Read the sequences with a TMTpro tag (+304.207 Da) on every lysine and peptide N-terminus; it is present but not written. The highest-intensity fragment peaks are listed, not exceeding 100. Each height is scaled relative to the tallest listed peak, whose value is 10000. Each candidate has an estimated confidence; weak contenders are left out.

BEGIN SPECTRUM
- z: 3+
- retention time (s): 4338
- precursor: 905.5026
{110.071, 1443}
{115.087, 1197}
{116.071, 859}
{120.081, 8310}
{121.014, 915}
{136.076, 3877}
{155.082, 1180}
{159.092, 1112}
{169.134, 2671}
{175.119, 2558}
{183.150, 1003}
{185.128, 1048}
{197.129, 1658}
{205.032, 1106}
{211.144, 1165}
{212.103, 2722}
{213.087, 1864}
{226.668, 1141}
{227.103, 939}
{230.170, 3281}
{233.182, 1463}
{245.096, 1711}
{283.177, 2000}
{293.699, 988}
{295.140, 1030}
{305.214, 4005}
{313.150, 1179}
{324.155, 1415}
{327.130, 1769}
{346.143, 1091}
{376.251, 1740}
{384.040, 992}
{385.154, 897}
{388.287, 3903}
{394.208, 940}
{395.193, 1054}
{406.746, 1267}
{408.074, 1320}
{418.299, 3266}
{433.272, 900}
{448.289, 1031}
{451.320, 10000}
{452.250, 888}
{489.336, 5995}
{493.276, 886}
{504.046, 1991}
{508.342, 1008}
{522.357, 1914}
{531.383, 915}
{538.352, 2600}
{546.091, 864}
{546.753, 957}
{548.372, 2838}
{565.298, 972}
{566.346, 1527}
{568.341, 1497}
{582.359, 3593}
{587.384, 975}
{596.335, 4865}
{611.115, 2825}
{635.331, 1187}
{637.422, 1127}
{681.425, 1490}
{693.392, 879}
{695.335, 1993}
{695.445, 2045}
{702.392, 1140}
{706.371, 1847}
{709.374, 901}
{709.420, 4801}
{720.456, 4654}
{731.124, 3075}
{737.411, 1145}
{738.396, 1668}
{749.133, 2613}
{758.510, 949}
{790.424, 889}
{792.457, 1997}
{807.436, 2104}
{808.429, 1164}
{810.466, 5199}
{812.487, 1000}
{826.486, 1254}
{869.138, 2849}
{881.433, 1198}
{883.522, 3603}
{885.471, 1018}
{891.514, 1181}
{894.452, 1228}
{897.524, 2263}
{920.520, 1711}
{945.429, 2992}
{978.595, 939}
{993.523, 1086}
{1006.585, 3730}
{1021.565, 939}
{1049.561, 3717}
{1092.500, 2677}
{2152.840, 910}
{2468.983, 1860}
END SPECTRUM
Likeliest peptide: AGYITPVPGGVGPM(ox)TVAMLMK
P(correct): 0.99
Lower-ranked matches: -
PTMs: oxidation on M14
Chemical formula: C110[13C]14H206N24[15N]4O32S3
Calculated mass: 2713.4866 Da
Error: -0.2 ppm
Matched intensity: 29%
Cleavages seen: 11 of 20
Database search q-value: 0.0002
Taxon: Homo sapiens
Order taken from the database: P6-V7, P8-V16
Fragment ions:
immonium Y: 136.076
internal-PGG: 212.103
tag ion: 305.214
internal-PM(ox)T: 346.143
b1: 376.251
b2: 433.272
y1: 451.320
a3: 568.341
y2: 582.359
b3: 596.335
a4: 681.425
y3: 695.445
b4: 709.420
b5-H2O: 792.457
b5: 810.466
y4: 826.486
y5: 897.524
a7: 978.595
b7: 1006.585

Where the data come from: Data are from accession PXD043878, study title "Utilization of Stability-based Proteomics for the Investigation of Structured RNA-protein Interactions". Species of origin: Homo sapiens. LNCaP nuclear lysates treated with RNA ligands; SPROX, TPP or triple helix pulldown; iFASP digestion, TMT 16-plex labelling, offline C18 cleanup; LC-MS/MS on Orbitrap Exploris 480. Sample details: strain: LNCaP; material: nuclear lysate. Proteolytic enzyme: trypsin. Acquisition details: instrument Orbitrap Exploris 480, fragmentation HCD.